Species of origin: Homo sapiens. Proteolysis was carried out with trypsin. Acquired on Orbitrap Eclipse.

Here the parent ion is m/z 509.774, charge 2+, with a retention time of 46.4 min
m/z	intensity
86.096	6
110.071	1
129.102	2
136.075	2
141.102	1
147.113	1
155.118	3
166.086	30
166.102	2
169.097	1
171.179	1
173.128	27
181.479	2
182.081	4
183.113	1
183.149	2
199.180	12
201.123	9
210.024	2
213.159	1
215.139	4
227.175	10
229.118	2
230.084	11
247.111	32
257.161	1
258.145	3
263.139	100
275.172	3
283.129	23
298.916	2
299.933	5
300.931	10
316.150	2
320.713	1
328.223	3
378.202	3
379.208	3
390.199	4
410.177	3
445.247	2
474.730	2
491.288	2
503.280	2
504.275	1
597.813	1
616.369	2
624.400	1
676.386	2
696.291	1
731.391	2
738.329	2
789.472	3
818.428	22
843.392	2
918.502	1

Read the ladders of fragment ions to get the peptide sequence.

With a charge of 2+, the precursor at m/z 509.774 amounts to 1017.533 Da as a neutral molecule.

In the y series, reading runs from the C-terminus and begins at water plus a proton (19.018):
y1 147.113: +128.095 = K
y2 275.172: +128.059 = Q
y3 390.199: +115.027 = D
y4 503.280: +113.081 = L/I
y5 616.369: +113.089 = L/I
y6 731.391: +115.022 = D
y7 818.428: +87.037 = S
The whole peptide (MH+) lies 200.11 above the last y ion, matching maybe L/I + S, or T + V; order not shown

From these steps alone: [200.11]SDLLDQK. L = Leu or Ile.

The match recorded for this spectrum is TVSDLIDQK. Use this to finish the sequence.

Gap 200.11 -> TV (200.116)
Its calculated mass is 1017.534 Da, and the precursor gives 1017.533.

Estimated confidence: very high, 99%
Ions assigned: 173.128: a2; 818.428: y7; 201.123: b2; 86.096: imm. L/I; 390.199: y3; 275.172: y2; 258.145: y2-17; 731.391: y6; 616.369: y5; 316.150: internal SDL; 129.102: y1-18; 503.280: y4; 183.113: b2-18; 147.113: y1; 257.161: y2-18